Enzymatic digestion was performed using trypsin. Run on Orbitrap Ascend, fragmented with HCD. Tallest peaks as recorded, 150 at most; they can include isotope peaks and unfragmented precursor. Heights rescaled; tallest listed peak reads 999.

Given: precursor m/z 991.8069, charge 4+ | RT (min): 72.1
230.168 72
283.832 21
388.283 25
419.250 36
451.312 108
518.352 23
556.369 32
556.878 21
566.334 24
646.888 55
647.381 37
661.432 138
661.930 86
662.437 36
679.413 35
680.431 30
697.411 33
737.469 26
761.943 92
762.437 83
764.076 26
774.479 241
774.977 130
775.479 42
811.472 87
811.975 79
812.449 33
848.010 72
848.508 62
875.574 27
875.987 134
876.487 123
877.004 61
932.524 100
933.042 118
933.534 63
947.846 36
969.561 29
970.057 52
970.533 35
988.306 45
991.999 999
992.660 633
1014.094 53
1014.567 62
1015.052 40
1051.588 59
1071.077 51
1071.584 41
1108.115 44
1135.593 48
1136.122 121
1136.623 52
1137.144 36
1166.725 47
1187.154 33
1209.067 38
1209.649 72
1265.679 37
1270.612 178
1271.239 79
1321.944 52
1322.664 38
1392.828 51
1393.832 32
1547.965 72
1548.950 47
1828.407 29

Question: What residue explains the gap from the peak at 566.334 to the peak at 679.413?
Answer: The step is 113.079; leucine or isoleucine (L/I) has residue mass 113.084 and matches it.

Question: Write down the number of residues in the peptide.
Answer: Residues: 23.

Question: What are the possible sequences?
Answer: [TMTpro]-NALK[TMTpro]QETEVELYNEFPEPIK[TMTpro]LDK[TMTpro]
Match confidence: near certain

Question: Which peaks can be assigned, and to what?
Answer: 451.312 is y1, 566.334 is y2, 679.413 is y3, 556.369 is y4^2, 661.432 is y6^2, 1547.965 is y8, 774.479 is y8^2, 848.010 is y9^2, 969.561 is y11^2, 419.250 is b1, 518.352 is b4^2, 646.888 is b6^2, 697.411 is b7^2, 761.943 is b8^2, 811.472 is b9^2, 875.987 is b10^2, 932.524 is b11^2, 1071.077 is b13^2, 1135.593 is b14^2, 661.930 is y6^2+i, 662.437 is y6^2+2i, 774.977 is y8^2+i, 775.479 is y8^2+2i, 811.975 is b9^2+i, 848.508 is y9^2+i, 876.487 is b10^2+i, 970.057 is y11^2+i, 1071.584 is b13^2+i

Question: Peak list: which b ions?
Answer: b1, b4, b6, b7, b8, b9, b10, b11, b13 and b14.

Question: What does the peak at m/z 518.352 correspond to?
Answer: m/z 518.352 is b4^2: the first 4 residues (NALK), charge 2+.